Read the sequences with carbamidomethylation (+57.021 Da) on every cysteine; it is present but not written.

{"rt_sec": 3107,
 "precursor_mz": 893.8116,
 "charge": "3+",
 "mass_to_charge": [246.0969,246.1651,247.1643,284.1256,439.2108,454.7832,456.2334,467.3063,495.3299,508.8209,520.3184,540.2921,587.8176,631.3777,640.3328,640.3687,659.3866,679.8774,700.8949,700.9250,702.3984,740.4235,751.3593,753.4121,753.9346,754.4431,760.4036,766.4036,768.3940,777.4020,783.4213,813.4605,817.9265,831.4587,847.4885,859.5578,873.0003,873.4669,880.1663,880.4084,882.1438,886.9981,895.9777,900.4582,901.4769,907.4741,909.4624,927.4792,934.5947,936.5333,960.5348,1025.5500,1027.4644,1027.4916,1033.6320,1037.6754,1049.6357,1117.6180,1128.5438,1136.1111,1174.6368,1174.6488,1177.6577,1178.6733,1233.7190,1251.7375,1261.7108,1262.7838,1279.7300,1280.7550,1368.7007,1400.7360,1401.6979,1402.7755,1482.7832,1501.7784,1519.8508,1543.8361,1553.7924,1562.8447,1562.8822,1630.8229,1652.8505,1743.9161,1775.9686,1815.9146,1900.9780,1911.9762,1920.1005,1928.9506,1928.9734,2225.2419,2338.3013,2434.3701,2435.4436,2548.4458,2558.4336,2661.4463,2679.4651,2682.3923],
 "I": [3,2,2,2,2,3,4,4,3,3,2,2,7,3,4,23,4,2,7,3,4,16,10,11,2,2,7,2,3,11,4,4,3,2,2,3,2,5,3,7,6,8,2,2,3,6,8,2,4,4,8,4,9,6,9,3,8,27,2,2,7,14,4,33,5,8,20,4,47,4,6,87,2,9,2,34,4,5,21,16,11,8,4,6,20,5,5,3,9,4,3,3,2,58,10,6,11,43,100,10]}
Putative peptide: MNPIGKVPVLETPEGPIFESNAIAR 0.90
Modifications: none
Elemental formula: C120H195N31O36S
Monoisotopic mass: 2678.4102 Da
Mass error: +1.0 ppm
Intensity explained: 58%
Backbone bonds with an ion: 12 of 24
Observed mass: 2678.413 Da
What each peak is:
- 2679.4651: precursor
- 1400.7360: y13
- 2434.3701: y23
- 1279.7300: b12
- 1501.7784: y14
- 1178.6733: b11
- 1117.6180: y10
- 640.3687: b12 2+
- 1261.7108: b12-H2O
- 740.4235: b7
- 1562.8447: b15
- 753.4121: b14 2+
- 1251.7375: a12
- 886.9981: b17 2+
- 960.5348: b18 2+
- 1049.6357: b10
- 1630.8229: y15
- 587.8176: y11 2+
- 1174.6368: y11
- 760.4036: y7
- 1743.9161: y16
- 907.4741: y8
- 2548.4458: y24
- 456.2334: b4
- 936.5333: b9
- 246.0969: b2
- 284.1256: internal PEG
- 679.8774: b13-H2O 2+
- 439.2108: b4-NH3

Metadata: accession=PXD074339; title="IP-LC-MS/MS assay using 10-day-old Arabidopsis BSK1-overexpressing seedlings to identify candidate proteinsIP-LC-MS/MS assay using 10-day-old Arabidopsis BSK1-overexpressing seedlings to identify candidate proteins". Species: Arabidopsis thaliana. Sample details: material: seedlings; time: 10 days; extract: anti-GFP immunoprecipitation. Proteins were digested with trypsin. Fragmentation: CID; instrument: timsTOF Pro.